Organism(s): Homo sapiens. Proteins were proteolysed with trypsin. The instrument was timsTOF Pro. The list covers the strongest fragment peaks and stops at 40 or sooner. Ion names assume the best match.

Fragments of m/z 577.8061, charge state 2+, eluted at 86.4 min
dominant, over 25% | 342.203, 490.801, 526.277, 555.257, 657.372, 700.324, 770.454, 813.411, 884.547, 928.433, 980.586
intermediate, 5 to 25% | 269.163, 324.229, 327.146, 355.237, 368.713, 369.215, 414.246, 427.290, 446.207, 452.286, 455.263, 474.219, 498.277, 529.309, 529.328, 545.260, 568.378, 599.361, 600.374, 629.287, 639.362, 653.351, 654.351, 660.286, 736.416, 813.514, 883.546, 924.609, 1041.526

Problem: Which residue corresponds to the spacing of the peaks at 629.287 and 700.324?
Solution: A difference of 71.037 is observed; it matches alanine (A), residue mass 71.037.

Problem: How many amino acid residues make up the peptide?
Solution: Residue count: 9.

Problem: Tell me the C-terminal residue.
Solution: Histidine (H)

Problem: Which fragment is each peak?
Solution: 269.163 y2 | 629.287 y4 | 700.324 y5 | 813.411 y6 | 928.433 y7 | 1041.526 y8 | 342.203 b3 | 474.219 int. C[Propionamide]WI

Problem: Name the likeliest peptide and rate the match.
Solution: LLDIAC[Propionamide]WIH, probability 99%

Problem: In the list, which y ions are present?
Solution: y2, y4, y5, y6, y7 and y8.

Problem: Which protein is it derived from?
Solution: Cathepsin D (CTSD, P07339), residues 112 to 120.

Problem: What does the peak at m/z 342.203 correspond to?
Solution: m/z 342.203 is assigned as b3, that is, the first 3 residues (LLD), charge 1+.

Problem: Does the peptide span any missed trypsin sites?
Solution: No missed cleavages.